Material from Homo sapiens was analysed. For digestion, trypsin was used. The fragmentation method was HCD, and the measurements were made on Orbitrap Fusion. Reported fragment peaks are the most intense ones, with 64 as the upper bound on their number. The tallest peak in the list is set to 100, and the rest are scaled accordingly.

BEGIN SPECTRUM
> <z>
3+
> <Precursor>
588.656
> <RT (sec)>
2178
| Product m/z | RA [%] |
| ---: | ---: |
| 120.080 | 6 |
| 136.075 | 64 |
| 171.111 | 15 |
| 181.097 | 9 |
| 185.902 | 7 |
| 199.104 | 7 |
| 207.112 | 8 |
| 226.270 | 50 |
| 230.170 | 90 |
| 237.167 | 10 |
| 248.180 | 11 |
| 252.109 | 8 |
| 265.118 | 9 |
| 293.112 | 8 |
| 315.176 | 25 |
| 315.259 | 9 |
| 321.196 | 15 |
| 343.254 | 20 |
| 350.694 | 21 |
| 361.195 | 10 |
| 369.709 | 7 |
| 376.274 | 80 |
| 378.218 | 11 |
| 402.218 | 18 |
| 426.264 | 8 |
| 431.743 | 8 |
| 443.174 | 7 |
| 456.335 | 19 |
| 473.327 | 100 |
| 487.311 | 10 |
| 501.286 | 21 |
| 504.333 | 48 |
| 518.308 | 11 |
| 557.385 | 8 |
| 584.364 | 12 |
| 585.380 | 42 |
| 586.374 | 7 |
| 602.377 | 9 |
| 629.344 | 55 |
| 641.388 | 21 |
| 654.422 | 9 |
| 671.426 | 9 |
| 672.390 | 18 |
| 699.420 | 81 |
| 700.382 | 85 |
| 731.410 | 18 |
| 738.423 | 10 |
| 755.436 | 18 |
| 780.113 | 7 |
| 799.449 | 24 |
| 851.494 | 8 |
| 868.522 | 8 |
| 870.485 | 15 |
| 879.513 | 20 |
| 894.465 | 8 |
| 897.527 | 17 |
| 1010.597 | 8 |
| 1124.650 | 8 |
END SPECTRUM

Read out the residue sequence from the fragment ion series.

A neutral mass of 1762.946 Da follows from the precursor at m/z 588.656 with charge 3+.

y ions, from the C-terminus, starting at water plus a proton (19.018):
y1 376.274: +357.256 = K(+229.16)
y2 473.327: +97.053 = P
y4 731.410: +258.083 = tentatively E + E
From the last y ion to the whole peptide (MH+): 1032.54 = a gap, left open

Series: b; read from: N-terminus; start: a proton (1.007):
b2 402.218: +401.211 = possibly D + G, after taking off the terminal +229.16 (order not shown)
b3 501.286: +99.068 = V
b4 629.344: +128.058 = Q
b5 700.382: +71.038 = A
b6 799.449: +99.067 = V
b7 870.485: +71.036 = A

The complement of y 731.410 lies 163.07 from b 870.485: Y

Together the steps give <401.211>VQAVAY<258.083>PK(tmt), with each open stretch written as its mass.

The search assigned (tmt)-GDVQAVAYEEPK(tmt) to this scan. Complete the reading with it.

401.211 = (tmt)-GD (calculated 401.211)
258.083 = EE (calculated 258.085)
Calculated mass 1762.951 Da; observed 1762.946 Da.

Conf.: 99%
Peak assignments:
136.075  immonium Y
171.111  int(AV)
230.170  tag ion
237.167  y2^2
265.118  int(YE-CO)
293.112  int(YE)
376.274  y1
402.218  b2
473.327  y2
501.286  b3
584.364  y3-H2O
629.344  b4
672.390  a5
700.382  b5
731.410  y4
799.449  b6
870.485  b7